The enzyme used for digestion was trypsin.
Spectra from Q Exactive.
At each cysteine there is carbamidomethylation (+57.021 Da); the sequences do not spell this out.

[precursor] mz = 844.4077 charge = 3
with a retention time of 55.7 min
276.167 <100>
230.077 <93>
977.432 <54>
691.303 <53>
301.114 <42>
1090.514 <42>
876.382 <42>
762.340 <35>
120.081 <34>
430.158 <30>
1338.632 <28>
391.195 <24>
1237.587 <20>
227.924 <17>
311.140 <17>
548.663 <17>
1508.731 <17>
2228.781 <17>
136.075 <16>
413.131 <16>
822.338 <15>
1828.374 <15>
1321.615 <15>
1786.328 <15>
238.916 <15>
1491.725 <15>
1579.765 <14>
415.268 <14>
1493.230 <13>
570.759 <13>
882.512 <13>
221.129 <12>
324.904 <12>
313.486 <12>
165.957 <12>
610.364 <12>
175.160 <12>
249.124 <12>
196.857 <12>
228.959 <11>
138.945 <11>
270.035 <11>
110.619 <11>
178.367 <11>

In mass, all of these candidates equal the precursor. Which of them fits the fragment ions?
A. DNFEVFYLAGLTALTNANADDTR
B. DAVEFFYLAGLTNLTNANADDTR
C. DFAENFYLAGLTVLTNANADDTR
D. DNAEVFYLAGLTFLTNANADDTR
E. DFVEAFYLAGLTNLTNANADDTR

Answer: D (DNAEVFYLAGLTFLTNANADDTR).

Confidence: 99%
Ion assignments: 120.081 -> immonium F, 136.075 -> immonium Y, 221.129 -> int TF-CO, 230.077 -> b2, 249.124 -> int TF, 276.167 -> y2, 301.114 -> b3, 311.140 -> int FY, 391.195 -> y3, 413.131 -> b4-NH3, 430.158 -> b4, 691.303 -> y6, 762.340 -> y7, 822.338 -> b7-NH3, 876.382 -> y8, 977.432 -> y9, 1090.514 -> y10, 1237.587 -> y11, 1321.615 -> y12-NH3, 1338.632 -> y12, 1508.731 -> y14, 1579.765 -> y15